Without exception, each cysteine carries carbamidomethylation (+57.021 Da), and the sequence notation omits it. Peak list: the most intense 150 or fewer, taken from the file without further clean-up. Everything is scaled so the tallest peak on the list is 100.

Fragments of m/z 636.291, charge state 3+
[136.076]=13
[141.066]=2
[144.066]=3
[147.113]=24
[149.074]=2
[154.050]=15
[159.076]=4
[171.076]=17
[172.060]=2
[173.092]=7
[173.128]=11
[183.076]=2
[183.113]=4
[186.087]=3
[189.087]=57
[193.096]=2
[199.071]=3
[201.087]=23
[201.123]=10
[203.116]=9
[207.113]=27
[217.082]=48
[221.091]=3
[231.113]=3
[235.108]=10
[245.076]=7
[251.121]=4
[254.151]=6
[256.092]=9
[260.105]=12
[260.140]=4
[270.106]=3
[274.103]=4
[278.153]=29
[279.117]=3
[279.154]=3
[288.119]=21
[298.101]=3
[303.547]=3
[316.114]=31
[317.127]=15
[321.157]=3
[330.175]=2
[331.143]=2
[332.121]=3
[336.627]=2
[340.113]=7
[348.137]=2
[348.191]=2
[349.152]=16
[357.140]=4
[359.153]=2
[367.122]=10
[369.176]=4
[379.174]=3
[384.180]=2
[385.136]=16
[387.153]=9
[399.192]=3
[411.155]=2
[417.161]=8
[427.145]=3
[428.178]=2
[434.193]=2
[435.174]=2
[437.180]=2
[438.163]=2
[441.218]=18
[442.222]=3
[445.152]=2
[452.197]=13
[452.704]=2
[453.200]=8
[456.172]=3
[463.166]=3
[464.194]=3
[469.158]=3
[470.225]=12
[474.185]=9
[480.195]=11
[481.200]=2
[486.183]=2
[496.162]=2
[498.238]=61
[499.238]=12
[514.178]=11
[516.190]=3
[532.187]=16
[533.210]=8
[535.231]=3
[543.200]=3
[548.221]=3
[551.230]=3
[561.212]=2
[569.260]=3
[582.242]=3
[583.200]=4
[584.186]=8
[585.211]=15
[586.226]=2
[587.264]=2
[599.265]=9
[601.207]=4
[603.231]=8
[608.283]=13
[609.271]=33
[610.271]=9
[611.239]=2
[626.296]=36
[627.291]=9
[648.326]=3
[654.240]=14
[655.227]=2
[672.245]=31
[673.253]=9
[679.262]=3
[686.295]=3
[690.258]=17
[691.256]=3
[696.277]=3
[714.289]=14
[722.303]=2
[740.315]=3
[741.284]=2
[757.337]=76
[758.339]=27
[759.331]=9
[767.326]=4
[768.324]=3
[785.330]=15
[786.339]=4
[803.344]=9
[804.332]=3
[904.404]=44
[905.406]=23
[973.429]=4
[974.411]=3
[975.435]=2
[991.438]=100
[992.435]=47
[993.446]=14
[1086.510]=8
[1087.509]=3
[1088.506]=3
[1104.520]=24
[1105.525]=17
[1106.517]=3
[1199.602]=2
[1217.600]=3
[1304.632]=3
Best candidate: SEAEDASLLSFMQGYMK, probability 0.99
Calculated mass: 1905.8489 Da | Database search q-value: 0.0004 | Peptide ends: one end was not made by the enzyme
Matched peaks: 136.076 immonium Y, 141.066 int. AS-H2O, 147.113 y1, 159.076 int. AS, 173.092 int. EA-CO, 173.128 int. SL-CO, 183.076 int. EA-H2O, 183.113 int. SL-H2O, 186.087 int. QG, 189.087 a2, 193.096 int. GY-CO, 199.071 b2-H2O, 201.087 int. EA, 201.123 int. SL, 207.113 int. SF-CO, 217.082 b2, 221.091 int. GY, 235.108 int. SF, 245.076 int. ED, 251.121 int. FM-CO, 256.092 int. DAS-H2O, 260.105 int. MQ, 260.140 y2-H2O, 270.106 b3-H2O, 274.103 int. DAS, 278.153 y2, 279.117 int. FM, 279.154 y2 13C, 288.119 b3, 298.101 int. AED-H2O, 316.114 int. AED, 317.127 int. MQG, 348.191 int. LSF, 349.152 int. QGY, 379.174 y6++, 387.153 int. AEDA, 417.161 b4, 441.218 y3, 442.222 y3 13C, 464.194 int. FMQG, 498.238 y4, 499.238 y4 13C, 514.178 b5-H2O, 532.187 b5, 585.211 b6-H2O, 603.231 b6, 609.271 y5-NH3, 610.271 y5-NH3 13C, 626.296 y5, 672.245 b7-H2O, 673.253 b7-H2O 13C, 690.258 b7, 691.256 b7 13C, 740.315 y6-NH3, 757.337 y6, 758.339 y6 13C, 785.330 b8-H2O, 786.339 b8-H2O 13C, 803.344 b8, 904.404 y7, 905.406 y7 13C, 973.429 y8-H2O, 974.411 y8-NH3, 991.438 y8, 992.435 y8 13C, 993.446 y8 13C2, 1086.510 y9-H2O, 1087.509 y9-H2O 13C, 1088.506 y9-H2O 13C2, 1104.520 y9, 1105.525 y9 13C, 1199.602 y10-H2O, 1217.600 y10, 1304.632 y11

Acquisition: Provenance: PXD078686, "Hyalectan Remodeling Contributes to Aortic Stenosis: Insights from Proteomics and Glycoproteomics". The specimen is from Homo sapiens. The digestion used trypsin. Instrument: Q Exactive HF (fragmentation by HCD).